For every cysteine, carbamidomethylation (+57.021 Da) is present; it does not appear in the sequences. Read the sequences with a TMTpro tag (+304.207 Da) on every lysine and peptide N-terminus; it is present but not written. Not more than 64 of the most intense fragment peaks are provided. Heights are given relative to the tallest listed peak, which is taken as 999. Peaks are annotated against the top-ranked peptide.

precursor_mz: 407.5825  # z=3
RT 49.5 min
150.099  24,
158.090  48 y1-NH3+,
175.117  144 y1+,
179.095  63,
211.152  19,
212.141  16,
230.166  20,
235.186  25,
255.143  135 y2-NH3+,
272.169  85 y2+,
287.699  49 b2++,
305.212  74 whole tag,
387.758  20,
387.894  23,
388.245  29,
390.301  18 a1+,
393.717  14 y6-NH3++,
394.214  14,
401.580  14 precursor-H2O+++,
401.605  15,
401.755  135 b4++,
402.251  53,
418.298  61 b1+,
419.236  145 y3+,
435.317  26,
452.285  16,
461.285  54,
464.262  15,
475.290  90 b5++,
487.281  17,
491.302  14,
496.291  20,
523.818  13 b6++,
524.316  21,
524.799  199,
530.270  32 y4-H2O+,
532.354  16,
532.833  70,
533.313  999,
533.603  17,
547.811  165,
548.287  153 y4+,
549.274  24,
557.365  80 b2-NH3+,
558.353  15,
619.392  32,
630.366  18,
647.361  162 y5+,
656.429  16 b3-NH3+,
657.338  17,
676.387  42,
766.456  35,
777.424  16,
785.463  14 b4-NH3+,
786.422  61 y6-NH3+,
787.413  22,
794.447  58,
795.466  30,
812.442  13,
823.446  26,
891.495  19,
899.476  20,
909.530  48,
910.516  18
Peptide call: LRVEFPR (confidence 99%)
Bond coverage: 6 of 6 | Measured neutral mass: 1219.726 Da | Residues whose order the peaks leave open: none

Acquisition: The study covers Homo sapiens and Bos taurus. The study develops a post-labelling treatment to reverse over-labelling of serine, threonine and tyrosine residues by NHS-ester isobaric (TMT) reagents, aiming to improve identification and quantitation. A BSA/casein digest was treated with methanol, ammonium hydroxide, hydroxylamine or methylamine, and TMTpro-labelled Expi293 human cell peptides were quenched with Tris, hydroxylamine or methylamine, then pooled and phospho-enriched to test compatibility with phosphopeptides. Sample details: strain: Expi293; material: cell line tryptic peptides; treatment: Tris quench. Digestion: trypsin. MS2 spectra: HCD, acquired on Orbitrap Ascend.